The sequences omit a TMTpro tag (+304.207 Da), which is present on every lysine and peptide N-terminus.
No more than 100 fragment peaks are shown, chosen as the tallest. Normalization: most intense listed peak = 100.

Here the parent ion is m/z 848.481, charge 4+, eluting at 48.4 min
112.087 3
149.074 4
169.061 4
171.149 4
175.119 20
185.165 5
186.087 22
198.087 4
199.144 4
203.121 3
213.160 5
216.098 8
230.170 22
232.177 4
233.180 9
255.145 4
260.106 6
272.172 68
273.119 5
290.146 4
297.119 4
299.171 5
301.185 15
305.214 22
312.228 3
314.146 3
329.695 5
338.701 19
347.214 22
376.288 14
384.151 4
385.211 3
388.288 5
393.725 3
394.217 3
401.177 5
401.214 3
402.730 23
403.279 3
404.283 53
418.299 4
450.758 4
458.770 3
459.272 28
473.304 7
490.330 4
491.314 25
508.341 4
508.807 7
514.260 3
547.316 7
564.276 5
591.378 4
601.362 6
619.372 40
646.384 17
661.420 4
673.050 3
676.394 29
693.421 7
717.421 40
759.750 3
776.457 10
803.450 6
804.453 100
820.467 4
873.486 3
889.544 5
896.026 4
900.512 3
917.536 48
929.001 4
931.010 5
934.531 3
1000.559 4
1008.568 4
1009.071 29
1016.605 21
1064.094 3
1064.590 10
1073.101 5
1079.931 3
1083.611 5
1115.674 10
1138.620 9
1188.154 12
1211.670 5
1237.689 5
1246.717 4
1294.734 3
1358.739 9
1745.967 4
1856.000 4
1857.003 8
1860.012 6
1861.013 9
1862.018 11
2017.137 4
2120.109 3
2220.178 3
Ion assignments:
- Imm-R-NH3, 112.087
- VV-CO internal, 171.149
- y1, 175.119
- LV-CO internal, 185.165
- QG internal, 186.087
- SQ-H2O internal, 198.087
- VV internal, 199.144
- LV internal, 213.160
- SQ internal, 216.098
- y2-NH3, 255.145
- MQ internal, 260.106
- y2, 272.172
- SQG internal, 273.119
- GQL internal, 299.171
- intact tag, 305.214
- LVV internal, 312.228
- QGQ internal, 314.146
- a1, 376.288
- SQGQ internal, 401.177
- y3, 401.214
- b1, 404.283
- b2-H2O, 473.304
- b2, 491.314
- y4, 564.276
- a3, 591.378
- b3-H2O, 601.362
- b3, 619.372
- y11 3+, 673.050
- b4, 676.394
- a5, 776.457
- b5, 804.453
- a6, 889.544
- y9 2+, 896.026
- b6-NH3, 900.512
- b6, 917.536
- PEKFQ internal, 934.531
- y11-NH3 2+, 1000.559
- b13-NH3 2+, 1008.568
- y11 2+, 1009.071
- b7, 1016.605
- y12-H2O 2+, 1064.094
- y12-NH3 2+, 1064.590
- y12 2+, 1073.101
- y6, 1083.611
- b8, 1115.674
- y13 2+, 1138.620
- y14 2+, 1188.154
- y7, 1211.670
- y15 2+, 1237.689
- b9, 1246.717
- y8, 1358.739
- y11, 2017.137
Likeliest peptide: VSQGQLVVMQPEKFQSKYEPR (very high)
Modified residues: only the fixed ones
Molecular formula: C134[13C]21H251N33[15N]6O42S
Monoisotopic mass: 3389.8951 Da
Explained intensity: 65%
Backbone bonds with an ion: 18 of 20
Source protein: Protein disulfide-isomerase A4 (PDIA4, P13667)
Taxon: Homo sapiens
Measured neutral mass: 3389.895 Da
Stretches of unproven order: P11-E12, S16-K17

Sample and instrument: Source species: Homo sapiens. Sample conditions: strain: LNCaP; material: nuclear lysate. Proteolysis was carried out with trypsin. Fragment spectra were generated by HCD and measured on Orbitrap Exploris 480.